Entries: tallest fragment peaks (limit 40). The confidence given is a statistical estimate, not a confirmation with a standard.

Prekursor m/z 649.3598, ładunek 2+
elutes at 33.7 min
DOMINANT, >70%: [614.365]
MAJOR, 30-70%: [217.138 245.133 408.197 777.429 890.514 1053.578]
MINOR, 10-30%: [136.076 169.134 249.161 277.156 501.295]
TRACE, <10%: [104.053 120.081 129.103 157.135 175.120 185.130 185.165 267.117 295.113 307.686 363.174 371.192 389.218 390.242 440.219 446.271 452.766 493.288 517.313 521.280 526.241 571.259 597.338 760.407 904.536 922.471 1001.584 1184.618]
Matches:
- LMYLYPAGLTR - high, 99%
Calculated mass: 1296.6900 Da
Bond coverage: 8 of 10
Matched peaks:
- 104.053: imm M
- 136.076: imm Y
- 175.120: y1+
- 217.138: a2+
- 245.133: b2+
- 249.161: int YL-CO
- 267.117: int MY-CO
- 277.156: int YL
- 295.113: int MY
- 307.686: y6++
- 389.218: y7++
- 408.197: b3+
- 440.219: int YLY
- 446.271: y4+
- 493.288: a4+
- 517.313: y5+
- 521.280: b4+
- 571.259: int MYLY
- 597.338: y6-NH3+
- 614.365: y6+
- 760.407: y7-NH3+
- 777.429: y7+
- 890.514: y8+
- 1053.578: y9+
- 1184.618: y10+

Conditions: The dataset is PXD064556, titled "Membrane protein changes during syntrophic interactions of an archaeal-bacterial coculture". The study covers Nitratidesulfovibrio vulgaris str. Hildenborough and Methanococcus maripaludis S2. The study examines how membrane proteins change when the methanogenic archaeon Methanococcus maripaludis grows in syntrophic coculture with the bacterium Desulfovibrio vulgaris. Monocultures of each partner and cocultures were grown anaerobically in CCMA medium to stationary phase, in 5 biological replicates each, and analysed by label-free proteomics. Sample details: material: whole cells; medium: CCMA medium, anaerobic, 37 °C; time: stationary phase. The digest was prepared with trypsin. Measured on Orbitrap Exploris 480 (HCD).